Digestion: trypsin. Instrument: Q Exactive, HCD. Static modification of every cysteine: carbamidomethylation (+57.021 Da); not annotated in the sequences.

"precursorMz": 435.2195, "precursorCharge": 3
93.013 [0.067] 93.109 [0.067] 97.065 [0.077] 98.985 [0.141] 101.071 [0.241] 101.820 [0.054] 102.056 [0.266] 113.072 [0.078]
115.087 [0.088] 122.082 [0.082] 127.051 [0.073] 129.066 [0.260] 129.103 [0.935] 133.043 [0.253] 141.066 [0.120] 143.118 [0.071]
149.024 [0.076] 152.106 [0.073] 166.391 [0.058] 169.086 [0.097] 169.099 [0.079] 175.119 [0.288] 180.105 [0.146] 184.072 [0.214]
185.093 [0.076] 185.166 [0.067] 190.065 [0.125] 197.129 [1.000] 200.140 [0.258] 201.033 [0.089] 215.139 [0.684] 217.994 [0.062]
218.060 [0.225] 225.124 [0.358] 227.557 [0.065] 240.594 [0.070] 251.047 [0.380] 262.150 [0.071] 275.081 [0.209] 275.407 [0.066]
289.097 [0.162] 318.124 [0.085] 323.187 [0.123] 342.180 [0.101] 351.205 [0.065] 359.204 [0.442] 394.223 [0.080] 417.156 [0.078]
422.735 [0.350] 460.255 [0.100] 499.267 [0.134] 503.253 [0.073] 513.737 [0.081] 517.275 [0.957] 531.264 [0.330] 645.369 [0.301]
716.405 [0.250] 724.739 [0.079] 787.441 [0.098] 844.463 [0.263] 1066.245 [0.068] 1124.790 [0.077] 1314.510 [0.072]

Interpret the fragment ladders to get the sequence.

Precursor m/z 435.2195 at 3+ works out to 1302.637 Da neutral mass.

y-ion series, C-terminus onward, starting at 19.018 (water plus a proton):
y1 175.119: +156.101 = R
y2 262.150: +87.031 = S
y3 359.204: +97.054 = P
y4 460.255: +101.051 = T
y5 517.275: +57.020 = G
y6 645.369: +128.094 = K
y7 716.405: +71.036 = A
y8 787.441: +71.036 = A
y9 844.463: +57.022 = G
Delta (MH+ - last y): 459.18 = an unread stretch

What the steps support is {459.18}GAAKGTPSR; they leave the rest open.

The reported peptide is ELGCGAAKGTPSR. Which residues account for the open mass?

ELGC(+57.02) weighs 459.179, for the gap of 459.18.
Its calculated mass is 1302.635 Da, and the precursor gives 1302.637.

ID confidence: 0.99
Peak annotations: 517.275 [y5] | 215.139 [a2] | 359.204 [y3] | 225.124 [b2-H2O] | 422.735 [y9^2] | 531.264 [y11^2] | 645.369 [y6] | 175.119 [y1] | 102.056 [a1] | 844.463 [y9] | 129.066 [internal-GA] | 200.140 [internal-AK] | 133.043 [imm(C(cam))] | 716.405 [y7] | 101.071 [internal-GA-CO] | 218.060 [internal-GC] | 275.081 [internal-GCG] | 289.097 [internal-CGA] | 180.105 [y3^2] | 499.267 [y5-H2O] | 190.065 [internal-GC-CO] | 323.187 [y6^2] | 342.180 [y3-NH3] | 460.255 [y4] | 787.441 [y8] | 394.223 [y8^2] | 185.093 [internal-PS] | 262.150 [y2]